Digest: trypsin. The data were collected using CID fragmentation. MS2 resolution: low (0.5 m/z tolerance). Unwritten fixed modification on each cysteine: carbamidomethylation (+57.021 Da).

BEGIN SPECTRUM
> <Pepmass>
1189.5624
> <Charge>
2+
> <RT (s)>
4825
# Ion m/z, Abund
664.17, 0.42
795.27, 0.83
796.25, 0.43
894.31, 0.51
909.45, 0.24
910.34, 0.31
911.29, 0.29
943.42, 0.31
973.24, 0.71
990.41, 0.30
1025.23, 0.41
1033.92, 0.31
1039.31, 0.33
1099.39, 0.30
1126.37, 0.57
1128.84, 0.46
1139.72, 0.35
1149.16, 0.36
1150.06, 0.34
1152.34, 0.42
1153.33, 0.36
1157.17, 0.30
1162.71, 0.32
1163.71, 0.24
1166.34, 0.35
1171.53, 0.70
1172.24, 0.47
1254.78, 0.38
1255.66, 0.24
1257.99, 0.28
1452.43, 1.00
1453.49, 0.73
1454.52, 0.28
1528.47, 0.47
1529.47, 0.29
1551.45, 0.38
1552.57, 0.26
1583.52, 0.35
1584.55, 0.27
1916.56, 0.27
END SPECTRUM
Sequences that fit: {"LGIDWNQVGDQLEDEGVESFK": 0.90}
Theoretical neutral mass: 2377.1074 Da
Precursor mass error: +1.2 ppm
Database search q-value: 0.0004
Residues the ladder does not order: L1-D4, W5-Q7, G9-Q11, E15-K21
Peak identities: 795.27 (y7), 796.25 (y7 M+1), 909.45 (b8-NH3), 910.34 (y8), 990.41 (y17++), 1039.31 (y9), 1152.34 (y10), 1153.33 (y10 M+1), 1452.43 (y13), 1453.49 (y13 M+1), 1551.45 (y14), 1552.57 (y14 M+1), 1583.52 (b14), 1584.55 (b14 M+1)